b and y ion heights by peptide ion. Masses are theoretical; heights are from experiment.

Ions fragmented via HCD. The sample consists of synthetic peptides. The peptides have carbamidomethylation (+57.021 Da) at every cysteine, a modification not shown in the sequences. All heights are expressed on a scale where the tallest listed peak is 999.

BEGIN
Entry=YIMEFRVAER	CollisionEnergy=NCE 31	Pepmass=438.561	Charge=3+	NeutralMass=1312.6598
175.119 <130> [y1]
277.155 <30> [b2]
375.199 <20> [y3]
389.222 <190> [y6++]
453.743 <80> [y7++]
474.267 <30> [y4]
519.263 <999> [y8++]
575.805 <320> [y9++]
END

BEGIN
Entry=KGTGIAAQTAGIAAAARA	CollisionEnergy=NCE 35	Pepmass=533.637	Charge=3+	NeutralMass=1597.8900
186.124 <120> [b2]
246.156 <40> [y2]
264.661 <10> [b6++]
265.656 <20> [y6++]
300.179 <60> [b7++]
317.193 <130> [y3]
322.198 <10> [y7++]
344.193 <10> [b4]
364.208 <50> [b8++]
388.230 <360> [y4]
414.732 <120> [b9++]
450.251 <20> [b10++]
457.277 <90> [b5]
459.267 <689> [y5]
478.762 <70> [b11++]
528.314 <160> [b6]
530.305 <999> [y6]
535.304 <20> [b12++]
570.822 <10> [b13++]
599.351 <160> [b7]
643.389 <100> [y7]
700.410 <519> [y8]
727.410 <150> [b8]
771.447 <110> [y9]
828.457 <70> [b9]
872.495 <70> [y10]
899.495 <30> [b10]
956.516 <270> [b11]
1069.600 <20> [b12]
END

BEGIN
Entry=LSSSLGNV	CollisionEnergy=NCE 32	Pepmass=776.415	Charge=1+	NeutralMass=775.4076
201.123 <999> [b2]
232.129 <479> [y2]
288.155 <229> [b3]
289.151 <437> [y3]
375.187 <812> [b4]
402.235 <416> [y4]
488.271 <354> [b5]
489.267 <125> [y5]
545.293 <125> [b6]
576.299 <146> [y6]
659.336 <229> [b7]
663.331 <62> [y7]
END

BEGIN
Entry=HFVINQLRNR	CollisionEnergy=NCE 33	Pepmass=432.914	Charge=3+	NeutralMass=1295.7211
175.119 <150> [y1]
285.135 <220> [b2]
289.162 <50> [y2]
384.203 <80> [b3]
400.728 <60> [y6++]
445.263 <10> [y3]
457.270 <170> [y7++]
497.287 <40> [b4]
506.804 <609> [y8++]
558.347 <20> [y4]
580.338 <999> [y9++]
611.330 <20> [b5]
739.389 <20> [b6]
800.449 <20> [y6]
913.533 <20> [y7]
END

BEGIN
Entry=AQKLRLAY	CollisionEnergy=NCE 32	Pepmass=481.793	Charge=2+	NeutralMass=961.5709
182.081 <310> [y1]
200.103 <200> [b2]
253.118 <60> [y2]
299.195 <50> [b5++]
318.197 <30> [y5++]
355.737 <60> [b6++]
382.245 <130> [y6++]
391.256 <50> [b7++]
441.282 <30> [b4]
446.274 <20> [y7++]
522.303 <150> [y4]
597.383 <50> [b5]
635.388 <569> [y5]
710.467 <30> [b6]
763.482 <999> [y6]
781.504 <50> [b7]
891.541 <30> [y7]
END

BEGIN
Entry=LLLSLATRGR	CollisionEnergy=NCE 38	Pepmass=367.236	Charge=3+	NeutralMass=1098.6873
175.119 <330> [y1]
194.624 <30> [y3++]
227.175 <450> [b2]
232.140 <260> [y2]
245.148 <50> [y4++]
280.667 <160> [y5++]
337.209 <310> [y6++]
380.725 <999> [y7++]
388.242 <30> [y3]
437.267 <909> [y8++]
489.289 <70> [y4]
493.809 <210> [y9++]
560.326 <220> [y5]
673.410 <70> [y6]
760.442 <140> [y7]
873.526 <10> [y8]
END

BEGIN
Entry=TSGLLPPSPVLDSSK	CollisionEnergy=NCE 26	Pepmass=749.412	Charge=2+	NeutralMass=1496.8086
189.087 <10> [b2]
246.108 <70> [b3]
359.193 <230> [b4]
472.277 <210> [b5]
513.777 <280> [y10++]
570.319 <20> [y11++]
745.409 <20> [y7]
832.441 <20> [y8]
929.494 <70> [y9]
1026.547 <999> [y10]
1139.631 <70> [y11]
END

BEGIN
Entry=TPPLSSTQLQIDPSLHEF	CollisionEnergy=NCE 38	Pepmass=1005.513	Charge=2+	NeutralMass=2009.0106
166.086 <30> [y1]
199.108 <460> [b2]
295.129 <40> [y2]
296.160 <340> [b3]
409.245 <110> [b4]
432.188 <999> [y3]
496.277 <50> [b5]
545.272 <130> [y4]
583.309 <80> [b6]
632.304 <80> [y5]
729.357 <989> [y6]
812.415 <60> [b8]
844.384 <120> [y7]
925.499 <70> [b9]
957.468 <40> [y8]
1053.557 <30> [b10]
1198.610 <70> [y10]
1514.749 <20> [y13]
1601.781 <30> [y14]
1811.917 <40> [y16]
END

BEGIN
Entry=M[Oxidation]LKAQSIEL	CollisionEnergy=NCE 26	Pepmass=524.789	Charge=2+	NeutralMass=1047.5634
132.102 <381> [y1]
261.145 <329> [y2]
338.178 <210> [b6++]
389.222 <66> [b3]
394.720 <79> [b7++]
459.242 <329> [b8++]
460.259 <53> [b4]
588.317 <210> [b5]
675.349 <579> [b6]
788.433 <999> [b7]
917.476 <421> [b8]
END

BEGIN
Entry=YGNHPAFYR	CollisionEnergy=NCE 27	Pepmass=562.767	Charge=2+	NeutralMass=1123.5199
175.119 <60> [y1]
221.092 <30> [b2]
327.174 <20> [y5++]
335.135 <30> [b3]
338.182 <20> [y2]
395.703 <220> [y6++]
452.725 <100> [y7++]
472.194 <260> [b4]
481.236 <150> [y8++]
485.251 <40> [y3]
556.288 <60> [y4]
569.247 <20> [b5]
640.284 <20> [b6]
653.341 <999> [y5]
787.352 <20> [b7]
790.399 <80> [y6]
904.442 <20> [y7]
950.416 <20> [b8]
961.464 <10> [y8]
END

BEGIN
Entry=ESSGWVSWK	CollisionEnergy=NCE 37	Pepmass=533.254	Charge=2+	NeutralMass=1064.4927
147.113 <430> [y1]
217.082 <80> [b2]
333.192 <509> [y2]
420.224 <999> [y3]
519.293 <749> [y4]
705.372 <190> [y5]
762.393 <260> [y6]
849.425 <190> [y7]
936.457 <60> [y8]
END

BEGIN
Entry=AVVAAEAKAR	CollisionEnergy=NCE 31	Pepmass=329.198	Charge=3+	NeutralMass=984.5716
171.113 <999> [b2]
175.119 <616> [y1]
223.148 <163> [y4++]
246.156 <221> [y2]
270.181 <46> [b3]
287.669 <128> [y5++]
323.188 <755> [y6++]
358.706 <883> [y7++]
374.251 <302> [y3]
408.240 <209> [y8++]
445.288 <964> [y4]
574.331 <697> [y5]
645.368 <999> [y6]
716.405 <685> [y7]
815.473 <12> [y8]
END

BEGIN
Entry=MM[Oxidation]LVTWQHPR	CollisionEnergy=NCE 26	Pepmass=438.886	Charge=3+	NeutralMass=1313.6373
175.119 <80> [y1]
205.119 <60> [y3++]
272.172 <589> [y2]
279.083 <529> [b2]
362.188 <130> [y5++]
392.167 <150> [b3]
409.231 <589> [y3]
412.712 <689> [y6++]
462.246 <480> [y7++]
491.236 <70> [b4]
518.788 <999> [y8++]
522.244 <40> [b8++]
537.289 <420> [y4]
592.306 <619> [y9++]
723.369 <290> [y5]
778.363 <20> [b6]
824.416 <679> [y6]
906.421 <10> [b7]
923.485 <150> [y7]
END